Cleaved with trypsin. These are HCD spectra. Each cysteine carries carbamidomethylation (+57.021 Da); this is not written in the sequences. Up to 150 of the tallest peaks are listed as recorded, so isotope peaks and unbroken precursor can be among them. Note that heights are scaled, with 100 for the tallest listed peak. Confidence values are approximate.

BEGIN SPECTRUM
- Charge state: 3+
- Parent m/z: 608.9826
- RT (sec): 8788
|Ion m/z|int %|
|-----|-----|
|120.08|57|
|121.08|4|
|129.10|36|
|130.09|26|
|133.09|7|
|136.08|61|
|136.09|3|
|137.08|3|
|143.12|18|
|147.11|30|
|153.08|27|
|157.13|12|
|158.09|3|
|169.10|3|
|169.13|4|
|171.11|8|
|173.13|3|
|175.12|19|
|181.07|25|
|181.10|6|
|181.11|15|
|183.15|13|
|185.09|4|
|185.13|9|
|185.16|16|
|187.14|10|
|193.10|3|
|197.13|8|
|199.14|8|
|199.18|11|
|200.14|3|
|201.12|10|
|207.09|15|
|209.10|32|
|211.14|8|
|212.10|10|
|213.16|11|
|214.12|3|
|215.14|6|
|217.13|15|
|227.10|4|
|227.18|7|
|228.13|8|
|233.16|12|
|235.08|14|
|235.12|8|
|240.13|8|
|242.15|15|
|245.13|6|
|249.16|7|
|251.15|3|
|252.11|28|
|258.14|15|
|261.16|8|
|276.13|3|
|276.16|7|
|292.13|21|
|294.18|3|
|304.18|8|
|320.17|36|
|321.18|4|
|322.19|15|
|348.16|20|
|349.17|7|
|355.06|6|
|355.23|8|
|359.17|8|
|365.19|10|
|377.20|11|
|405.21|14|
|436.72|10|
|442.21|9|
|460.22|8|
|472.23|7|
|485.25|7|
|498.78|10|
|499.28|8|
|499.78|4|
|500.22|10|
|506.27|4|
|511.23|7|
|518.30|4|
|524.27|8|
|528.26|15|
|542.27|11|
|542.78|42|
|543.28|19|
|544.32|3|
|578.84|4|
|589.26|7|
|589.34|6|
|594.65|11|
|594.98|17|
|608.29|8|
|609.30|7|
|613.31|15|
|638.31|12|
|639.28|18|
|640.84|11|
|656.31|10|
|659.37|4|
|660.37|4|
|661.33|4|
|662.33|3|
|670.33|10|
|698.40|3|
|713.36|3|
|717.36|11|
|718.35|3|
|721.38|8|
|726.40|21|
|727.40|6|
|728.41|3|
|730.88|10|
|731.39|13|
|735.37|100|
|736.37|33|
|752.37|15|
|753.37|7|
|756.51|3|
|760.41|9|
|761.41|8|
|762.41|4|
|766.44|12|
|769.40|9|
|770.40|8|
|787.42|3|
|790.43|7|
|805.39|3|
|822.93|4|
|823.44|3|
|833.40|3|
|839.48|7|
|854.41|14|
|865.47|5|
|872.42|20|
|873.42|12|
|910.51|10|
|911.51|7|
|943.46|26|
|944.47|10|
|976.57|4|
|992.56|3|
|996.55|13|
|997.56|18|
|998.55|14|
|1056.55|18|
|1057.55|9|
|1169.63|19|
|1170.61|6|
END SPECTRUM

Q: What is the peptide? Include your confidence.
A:
1. [Carbamyl]-HALYQLLAHPNFTEK [firm, 99%]

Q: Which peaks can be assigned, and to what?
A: y6 735.37; Y immonium 136.08; F immonium 120.08; y1-H2O 129.10; y6 isotope 736.37; int(AH) 209.10; y1 147.11; b2 252.11; a1 153.08; y1-NH3 130.09; y8 943.46; b1 181.07; int(YQ) 292.13; y7 872.42; y10 1169.63; b5-NH3 639.28; y9 1056.55; y2-H2O 258.14; b6-NH3 752.37; int(LAH) 322.19; int(QL) 242.15; int(AH-CO) 181.11; b4 528.26; y7-H2O 854.41; int(LYQ) 405.21; y5 638.31; int(AL-CO) 157.13; y7 isotope 873.42; y3 377.20; y11-NH3++ 640.84; y6-H2O 717.36; int(LL-CO) 199.18; b5 656.31; int(PN) 212.10; y7++ 436.72; b3 365.19; y12++ 730.88; y8 isotope 944.47; int(AL) 185.13; y9 isotope 1057.55; b6 769.40; int(PNF) 359.17; int(QLL) 355.23; int(PNFT) 460.22; int(HP) 235.12; y4 524.27; y8++ 472.23; y2 276.16; int(PNFTE) 589.26; b6-NH3 isotope 753.37; int(LL) 227.18; b10-NH3 1170.61; b7-NH3 865.47; F immonium isotope 121.08; y14++ 822.93; Y immonium isotope 137.08; y13++ 787.42; y6-NH3 718.35